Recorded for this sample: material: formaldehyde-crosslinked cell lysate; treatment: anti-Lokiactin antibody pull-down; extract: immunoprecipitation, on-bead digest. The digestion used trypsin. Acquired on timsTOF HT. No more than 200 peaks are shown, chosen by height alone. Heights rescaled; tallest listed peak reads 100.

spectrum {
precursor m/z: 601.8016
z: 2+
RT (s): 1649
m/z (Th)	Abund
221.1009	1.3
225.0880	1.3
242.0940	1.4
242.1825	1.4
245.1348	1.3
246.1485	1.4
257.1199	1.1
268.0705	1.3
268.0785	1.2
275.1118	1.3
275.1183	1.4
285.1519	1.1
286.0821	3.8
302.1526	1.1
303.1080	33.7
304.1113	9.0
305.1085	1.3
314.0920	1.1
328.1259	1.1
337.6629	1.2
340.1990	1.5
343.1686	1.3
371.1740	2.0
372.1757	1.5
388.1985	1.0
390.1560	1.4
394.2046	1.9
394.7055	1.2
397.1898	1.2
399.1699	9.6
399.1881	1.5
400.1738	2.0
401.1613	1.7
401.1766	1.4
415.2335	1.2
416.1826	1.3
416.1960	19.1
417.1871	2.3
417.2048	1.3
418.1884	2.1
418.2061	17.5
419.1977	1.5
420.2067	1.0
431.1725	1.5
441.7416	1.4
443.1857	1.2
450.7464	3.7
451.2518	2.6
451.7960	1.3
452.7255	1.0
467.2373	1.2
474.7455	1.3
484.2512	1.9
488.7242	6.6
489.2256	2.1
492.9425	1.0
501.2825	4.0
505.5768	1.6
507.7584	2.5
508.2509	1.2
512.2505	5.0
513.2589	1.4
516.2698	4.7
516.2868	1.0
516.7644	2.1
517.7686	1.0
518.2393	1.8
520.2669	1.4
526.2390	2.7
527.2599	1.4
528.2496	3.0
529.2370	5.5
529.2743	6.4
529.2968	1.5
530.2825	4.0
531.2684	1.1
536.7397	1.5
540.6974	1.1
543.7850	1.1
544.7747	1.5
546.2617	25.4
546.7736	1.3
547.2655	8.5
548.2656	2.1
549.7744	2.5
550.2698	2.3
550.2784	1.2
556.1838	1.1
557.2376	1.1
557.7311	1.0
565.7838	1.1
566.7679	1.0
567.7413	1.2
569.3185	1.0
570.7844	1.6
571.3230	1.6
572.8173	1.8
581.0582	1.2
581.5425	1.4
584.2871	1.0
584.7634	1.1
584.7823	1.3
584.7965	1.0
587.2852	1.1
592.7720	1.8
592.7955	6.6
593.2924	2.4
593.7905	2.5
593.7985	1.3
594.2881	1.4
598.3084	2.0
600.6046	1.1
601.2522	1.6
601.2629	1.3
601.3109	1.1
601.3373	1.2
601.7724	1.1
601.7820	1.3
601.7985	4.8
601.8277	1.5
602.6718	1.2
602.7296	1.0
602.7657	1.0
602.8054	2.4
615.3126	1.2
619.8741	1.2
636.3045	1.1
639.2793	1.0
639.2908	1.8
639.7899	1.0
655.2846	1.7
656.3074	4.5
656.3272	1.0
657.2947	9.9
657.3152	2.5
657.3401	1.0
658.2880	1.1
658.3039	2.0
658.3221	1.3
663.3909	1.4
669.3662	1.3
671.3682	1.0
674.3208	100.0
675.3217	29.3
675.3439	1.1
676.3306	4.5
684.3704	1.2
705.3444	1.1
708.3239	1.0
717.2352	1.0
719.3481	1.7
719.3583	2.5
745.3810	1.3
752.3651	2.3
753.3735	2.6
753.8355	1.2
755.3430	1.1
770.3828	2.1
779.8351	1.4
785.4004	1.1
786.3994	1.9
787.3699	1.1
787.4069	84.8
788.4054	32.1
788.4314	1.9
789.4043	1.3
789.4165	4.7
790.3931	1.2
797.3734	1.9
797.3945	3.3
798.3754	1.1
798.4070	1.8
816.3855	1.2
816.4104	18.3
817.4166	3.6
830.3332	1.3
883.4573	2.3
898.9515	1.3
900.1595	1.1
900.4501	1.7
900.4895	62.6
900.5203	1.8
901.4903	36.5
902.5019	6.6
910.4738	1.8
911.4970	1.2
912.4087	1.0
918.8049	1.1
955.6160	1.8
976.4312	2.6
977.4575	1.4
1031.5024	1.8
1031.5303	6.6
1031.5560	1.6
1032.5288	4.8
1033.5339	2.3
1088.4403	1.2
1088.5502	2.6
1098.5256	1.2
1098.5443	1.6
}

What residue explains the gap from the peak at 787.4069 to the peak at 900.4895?
The spacing comes out at 113.0826. That corresponds to leucine or isoleucine (L/I), residue mass 113.0841.

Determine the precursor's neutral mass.
1201.589 Da; that is (m/z − 1.00728) times 2.

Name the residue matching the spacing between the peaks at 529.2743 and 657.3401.
Taking the difference yields 128.0658, in agreement with glutamine (Q), residue mass 128.0586.

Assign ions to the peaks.
418.2061 y_4, 546.2617 y_5, 674.3208 y_6, 337.6629 y_6++, 787.4069 y_7, 394.2046 y_7++, 900.4895 y_8, 450.7464 y_8++, 1031.5303 y_9, 516.2698 y_9++, 1088.5502 y_10, 544.7747 y_10++, 303.1080 b_3, 416.1960 b_4, 529.2743 b_5, 657.3401 b_6, 785.4004 b_7, 343.1686 y_3-H2O, 528.2496 y_5-H2O, 529.2370 y_5-NH3, 656.3074 y_6-H2O, 657.2947 y_6-NH3, 770.3828 y_7-NH3, 883.4573 y_8-NH3, 441.7416 y_8-H2O++, 507.7584 y_9-NH3++, 286.0821 b_3-NH3, 399.1699 b_4-NH3, 512.2505 b_5-NH3, 275.1183 a_3, 388.1985 a_4, 501.2825 a_5, 592.7955 p-H2O++, 601.7985 p++, 302.1526 internal-GML, 415.2335 internal-GMLI, 443.1857 internal-QQGE, 304.1113 b_3 M+1, 394.7055 y_7++ M+1, 400.1738 b_4-NH3 M+1, 451.2518 y_8++ M+1, 513.2589 b_5-NH3 M+1, 530.2825 b_5 M+1, 547.2655 y_5 M+1, 548.2656 y_5 M+2, 593.2924 p-H2O++ M+1, 593.7905 p-H2O++ M+2, 593.7985 p-H2O++ M+2, 594.2881 p-H2O++ M+3, 657.3152 y_6-H2O M+1, 675.3217 y_6 M+1, 676.3306 y_6 M+2, 788.4054 y_7 M+1, 789.4043 y_7 M+2, 901.4903 y_8 M+1, 1032.5288 y_9 M+1, 1033.5339 y_9 M+2

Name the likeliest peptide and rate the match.
NGMLIQQGEGR - very high
Further peaks fit a co-eluting peptide: DLC[+57.0215]PASGEDIK, 2+, precursor 602.78. Ions: 557.2376 b_5, 719.3583 y_7, 816.4104 y_8, 830.3332 b_8